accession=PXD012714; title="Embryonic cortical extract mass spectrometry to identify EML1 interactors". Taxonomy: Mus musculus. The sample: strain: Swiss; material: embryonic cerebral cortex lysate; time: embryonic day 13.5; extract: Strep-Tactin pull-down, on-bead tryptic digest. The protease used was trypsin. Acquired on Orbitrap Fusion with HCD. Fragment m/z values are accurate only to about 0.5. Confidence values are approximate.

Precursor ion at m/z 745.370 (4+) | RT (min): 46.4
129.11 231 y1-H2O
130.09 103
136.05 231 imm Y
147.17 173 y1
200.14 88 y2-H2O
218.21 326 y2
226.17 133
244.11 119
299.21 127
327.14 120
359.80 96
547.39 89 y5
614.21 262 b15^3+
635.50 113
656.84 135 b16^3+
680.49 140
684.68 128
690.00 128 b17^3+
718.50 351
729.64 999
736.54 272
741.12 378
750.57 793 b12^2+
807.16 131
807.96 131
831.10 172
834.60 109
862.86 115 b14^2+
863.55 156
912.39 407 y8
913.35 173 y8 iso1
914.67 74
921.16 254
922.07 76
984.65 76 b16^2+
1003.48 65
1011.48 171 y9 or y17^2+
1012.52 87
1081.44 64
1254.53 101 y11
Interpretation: MFLRGRPVTM[+15.9949]YMPKDQVDSYSLEAK
Posterior probability: 45%
Lower-ranked matches: M[+15.9949]FLRGRPVTMYMPKDQVDSYSLEAK (40%); other (15%)
These differ only in where the modification sits.
Protein's organism: Mus musculus